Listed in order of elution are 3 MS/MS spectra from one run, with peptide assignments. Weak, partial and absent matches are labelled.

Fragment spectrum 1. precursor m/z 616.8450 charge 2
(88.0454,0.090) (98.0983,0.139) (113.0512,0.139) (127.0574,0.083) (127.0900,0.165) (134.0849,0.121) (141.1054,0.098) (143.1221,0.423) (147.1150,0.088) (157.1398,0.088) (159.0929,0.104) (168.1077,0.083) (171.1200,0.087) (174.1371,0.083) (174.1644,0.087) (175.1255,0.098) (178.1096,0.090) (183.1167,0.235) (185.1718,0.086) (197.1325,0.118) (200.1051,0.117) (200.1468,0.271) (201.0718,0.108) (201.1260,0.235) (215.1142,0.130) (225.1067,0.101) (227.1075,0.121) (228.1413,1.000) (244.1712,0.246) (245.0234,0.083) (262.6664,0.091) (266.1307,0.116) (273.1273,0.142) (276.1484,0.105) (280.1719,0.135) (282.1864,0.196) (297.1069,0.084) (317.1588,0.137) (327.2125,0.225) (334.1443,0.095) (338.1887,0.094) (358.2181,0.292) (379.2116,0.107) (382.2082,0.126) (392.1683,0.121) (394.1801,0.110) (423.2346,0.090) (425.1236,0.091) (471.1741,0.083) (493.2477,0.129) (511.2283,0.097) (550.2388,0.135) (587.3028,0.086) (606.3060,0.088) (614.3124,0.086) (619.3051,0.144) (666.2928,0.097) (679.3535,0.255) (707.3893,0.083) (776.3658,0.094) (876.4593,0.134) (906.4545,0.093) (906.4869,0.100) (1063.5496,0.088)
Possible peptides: no confident match
Observed mass: 1231.675 Da

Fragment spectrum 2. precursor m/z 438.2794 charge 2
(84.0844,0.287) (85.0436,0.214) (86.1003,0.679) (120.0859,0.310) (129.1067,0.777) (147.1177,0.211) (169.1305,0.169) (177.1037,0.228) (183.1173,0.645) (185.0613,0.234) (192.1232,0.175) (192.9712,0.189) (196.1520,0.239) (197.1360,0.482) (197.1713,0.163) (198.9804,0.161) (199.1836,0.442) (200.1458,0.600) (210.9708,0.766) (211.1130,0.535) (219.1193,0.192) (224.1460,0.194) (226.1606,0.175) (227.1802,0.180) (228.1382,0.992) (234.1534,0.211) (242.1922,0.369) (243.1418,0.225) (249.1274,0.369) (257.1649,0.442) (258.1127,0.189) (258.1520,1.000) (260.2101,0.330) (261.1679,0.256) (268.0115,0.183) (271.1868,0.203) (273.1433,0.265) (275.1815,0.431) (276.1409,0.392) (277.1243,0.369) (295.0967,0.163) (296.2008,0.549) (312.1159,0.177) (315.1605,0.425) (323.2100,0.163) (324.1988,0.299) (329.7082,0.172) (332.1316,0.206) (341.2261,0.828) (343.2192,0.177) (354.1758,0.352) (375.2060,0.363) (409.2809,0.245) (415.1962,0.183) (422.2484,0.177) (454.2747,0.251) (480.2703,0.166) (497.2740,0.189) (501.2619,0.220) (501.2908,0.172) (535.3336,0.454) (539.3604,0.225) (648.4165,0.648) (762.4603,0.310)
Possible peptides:
- INLLFQK (confidence 0.95)
Observed mass: 874.544 Da
Annotated peaks: 147.1177 = y1, 275.1815 = y2, 422.2484 = y3, 535.3336 = y4, 648.4165 = y5, 762.4603 = y6, 228.1382 = b2, 341.2261 = b3, 129.1067 = y1-H2O, 257.1649 = y2-H2O, 258.1520 = y2-NH3, 211.1130 = b2-NH3, 323.2100 = b3-H2O, 324.1988 = b3-NH3, 200.1458 = a2, 84.0844 = Imm-K-NH3, 86.1003 = Imm-L/I, 120.0859 = Imm-F

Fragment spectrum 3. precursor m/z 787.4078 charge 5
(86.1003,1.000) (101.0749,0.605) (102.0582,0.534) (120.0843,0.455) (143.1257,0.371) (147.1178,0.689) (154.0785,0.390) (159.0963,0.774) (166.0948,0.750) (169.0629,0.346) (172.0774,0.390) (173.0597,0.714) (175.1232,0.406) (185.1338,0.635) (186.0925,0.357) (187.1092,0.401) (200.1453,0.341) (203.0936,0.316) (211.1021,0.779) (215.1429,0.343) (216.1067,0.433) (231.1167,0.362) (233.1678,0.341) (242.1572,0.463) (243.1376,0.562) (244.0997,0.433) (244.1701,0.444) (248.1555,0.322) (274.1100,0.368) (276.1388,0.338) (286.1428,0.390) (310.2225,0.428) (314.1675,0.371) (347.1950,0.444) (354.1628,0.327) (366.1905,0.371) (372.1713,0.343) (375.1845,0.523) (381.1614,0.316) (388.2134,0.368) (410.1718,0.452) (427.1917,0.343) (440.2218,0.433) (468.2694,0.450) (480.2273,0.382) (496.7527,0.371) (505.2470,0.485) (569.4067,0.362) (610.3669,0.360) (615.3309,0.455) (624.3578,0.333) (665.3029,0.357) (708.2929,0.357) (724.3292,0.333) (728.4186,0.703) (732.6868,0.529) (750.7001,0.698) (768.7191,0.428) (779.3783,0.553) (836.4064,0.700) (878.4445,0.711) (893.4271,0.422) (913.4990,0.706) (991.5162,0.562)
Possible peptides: none found
Observed mass: 3932.003 Da

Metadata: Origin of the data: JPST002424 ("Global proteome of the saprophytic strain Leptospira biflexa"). The study catalogues the global proteome of the saprophytic spirochete Leptospira biflexa serovar Patoc strain Patoc 1 (Paris). It compares the proteome with that of pathogenic Leptospira interrogans by orthology analysis. The runs are gel sections of SDS-PAGE lanes of L. biflexa protein samples. Leptospira biflexa cell proteins separated by SDS-PAGE; lanes cut into sections, in-gel digested, analysed by LC-MS/MS on a Q Exactive. Cleavage enzyme: trypsin. MS/MS acquired on Q Exactive.